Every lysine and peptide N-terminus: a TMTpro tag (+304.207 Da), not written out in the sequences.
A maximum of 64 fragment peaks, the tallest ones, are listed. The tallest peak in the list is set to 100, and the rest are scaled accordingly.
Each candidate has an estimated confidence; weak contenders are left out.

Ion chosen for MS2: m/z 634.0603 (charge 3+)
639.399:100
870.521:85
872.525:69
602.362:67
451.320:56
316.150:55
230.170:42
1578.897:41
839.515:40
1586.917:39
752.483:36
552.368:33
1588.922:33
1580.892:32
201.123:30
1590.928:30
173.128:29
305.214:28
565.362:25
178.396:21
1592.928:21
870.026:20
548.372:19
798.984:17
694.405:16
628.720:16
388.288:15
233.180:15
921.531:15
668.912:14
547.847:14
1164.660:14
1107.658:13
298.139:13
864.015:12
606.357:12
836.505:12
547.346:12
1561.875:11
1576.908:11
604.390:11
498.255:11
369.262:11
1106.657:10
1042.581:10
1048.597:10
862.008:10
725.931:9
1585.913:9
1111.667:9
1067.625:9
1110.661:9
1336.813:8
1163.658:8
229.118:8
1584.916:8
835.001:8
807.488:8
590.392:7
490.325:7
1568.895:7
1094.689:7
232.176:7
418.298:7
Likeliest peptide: KLENLENK, 90%
Mods: only the fixed ones; Precursor mass error: -1.1 ppm; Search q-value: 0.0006; From protein: F(1)-ATPase inhibitor STF1, mitochondrial (STF1, P01098); Order taken from the database: L2-E3
Explained peaks:
- 305.214: tag ion
- 369.262: b1++
- 451.320: y1
- 490.325: b3++
- 547.346: b4++
- 547.847: b4++ M+1
- 565.362: y2
- 694.405: y3
- 807.488: y4
- 921.531: y5
- 1163.658: y7

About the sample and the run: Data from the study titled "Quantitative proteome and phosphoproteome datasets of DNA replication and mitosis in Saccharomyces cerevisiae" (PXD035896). The sample was taken from Saccharomyces cerevisiae. The sample: strain: W303; material: cells; genotype: wild type; medium: YEPD (yeast extract, peptone, glucose); method: TMT isobaric labelling. Digested with trypsin. The data were collected using HCD fragmentation.